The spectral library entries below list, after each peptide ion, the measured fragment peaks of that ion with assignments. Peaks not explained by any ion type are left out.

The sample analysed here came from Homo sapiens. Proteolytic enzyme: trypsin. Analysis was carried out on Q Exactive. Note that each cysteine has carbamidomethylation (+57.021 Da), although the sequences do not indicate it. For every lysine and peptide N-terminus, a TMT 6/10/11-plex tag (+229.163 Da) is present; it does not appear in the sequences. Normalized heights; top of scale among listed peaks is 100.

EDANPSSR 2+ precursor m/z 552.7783
112.087 10 imm(R-17)
157.097 11 int PS-28
158.092 25 y1-17
167.081 9 int PS-18
175.119 50 y1
185.092 12 int PS
230.170 41 tag ion
245.124 12 y2-17
262.151 9 y2
331.218 14 a1
332.156 8 y3-17
359.212 19 b1
429.208 40 y4-17
446.235 28 y4
474.239 70 b2
517.282 7 a3
543.253 10 y5-17
543.773 6 precursor-18^2
545.277 44 b3
560.279 6 y5
613.305 8 y6-18
631.317 96 y6
659.319 100 b4
746.341 17 y7
756.374 6 b5
Est. probability: 99%

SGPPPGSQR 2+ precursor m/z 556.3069
112.087 6 imm(R-17)
155.081 8 int GP
158.092 11 y1-17
175.119 35 y1
230.170 58 tag ion
242.113 5 int PGS
252.134 10 int GPP
289.207 17 a1
317.202 26 b1
346.229 10 a2
374.224 100 b2
467.225 6 int PPGSQ
471.277 22 b3
527.258 6 y5-17
544.285 14 y5
624.311 22 y6-17
641.336 19 y6
694.406 6 a6
721.363 11 y7-17
722.403 11 b6
738.389 23 y7
778.386 10 y8-17
781.440 11 a7
791.427 6 b7-18
795.410 23 y8
809.435 5 b7
Est. probability: 99%

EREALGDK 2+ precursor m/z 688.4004
230.170 100 tag ion
331.217 8 a1
359.212 11 b1
376.275 35 y1
473.291 7 y2-18
515.314 4 b2
548.324 4 y3
627.329 5 b3-17
679.887 11 precursor-17^2
698.365 5 b4-17
732.443 4 y5
983.496 6 b7-17
1000.524 17 b7
Est. probability: 99%

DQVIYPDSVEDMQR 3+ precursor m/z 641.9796
136.075 85 imm(Y)
158.092 10 y1-17
175.119 43 y1
185.092 9 int PD-28
213.087 16 int PD
230.170 18 tag ion
245.076 6 int ED
282.108 11 int PDS-18
286.150 6 y2-17
300.118 13 int PDS
345.196 32 b1
434.217 37 y3
445.260 21 a2
473.254 99 b2
544.328 49 a3
549.243 11 y4
572.323 100 b3
657.411 12 a4
678.285 18 y5
685.406 50 b4
777.354 7 y6
848.468 7 b5
864.385 30 y7
979.414 18 y8
1076.465 18 y9
Est. probability: 99%